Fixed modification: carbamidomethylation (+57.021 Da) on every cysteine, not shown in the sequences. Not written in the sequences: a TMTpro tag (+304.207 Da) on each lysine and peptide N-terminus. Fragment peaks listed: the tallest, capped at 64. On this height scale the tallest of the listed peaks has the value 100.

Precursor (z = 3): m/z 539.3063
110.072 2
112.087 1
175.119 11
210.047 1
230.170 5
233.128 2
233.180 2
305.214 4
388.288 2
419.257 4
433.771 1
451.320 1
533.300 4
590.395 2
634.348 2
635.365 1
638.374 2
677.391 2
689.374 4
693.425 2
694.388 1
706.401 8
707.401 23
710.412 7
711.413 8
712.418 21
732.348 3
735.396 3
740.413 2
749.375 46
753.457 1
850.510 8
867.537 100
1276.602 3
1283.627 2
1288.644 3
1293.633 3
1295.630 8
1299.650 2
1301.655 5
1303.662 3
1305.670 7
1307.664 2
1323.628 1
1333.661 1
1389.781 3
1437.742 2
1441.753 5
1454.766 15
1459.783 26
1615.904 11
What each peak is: 112.087 [immonium R-NH3]; 175.119 [y1]; 305.214 [intact tag]; 419.257 [b1]; 533.300 [b2]; 590.395 [y2-NH3]; 634.348 [b3]; 693.425 [PYK internal]; 732.348 [b4-NH3]; 749.375 [b4]; 753.457 [y3-NH3]; 850.510 [y4-NH3]; 867.537 [y4]; 1615.904 [precursor]
ID: NNTDPYKR
Certainty: near certain
Modified residues: only the fixed ones; Chemical formula: C58[13C]14H116N16[15N]4O21; Error: -0.3 ppm; Matched intensity: 51%; Bonds covered: 5 of 7; Precursor neutral mass: 1614.897 Da

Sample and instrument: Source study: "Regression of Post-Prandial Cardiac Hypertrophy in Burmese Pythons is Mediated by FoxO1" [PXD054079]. Taxon: Python bivittatus. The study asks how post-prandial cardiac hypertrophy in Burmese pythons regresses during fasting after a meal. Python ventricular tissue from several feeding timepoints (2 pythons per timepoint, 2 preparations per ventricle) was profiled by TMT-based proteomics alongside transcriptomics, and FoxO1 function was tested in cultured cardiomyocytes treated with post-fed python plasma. The protein sample was treated with trypsin for digestion. Data acquired on Q Exactive HF-X. Fragment m/z values are singly charged equivalents where a charge could be assigned, and as recorded otherwise.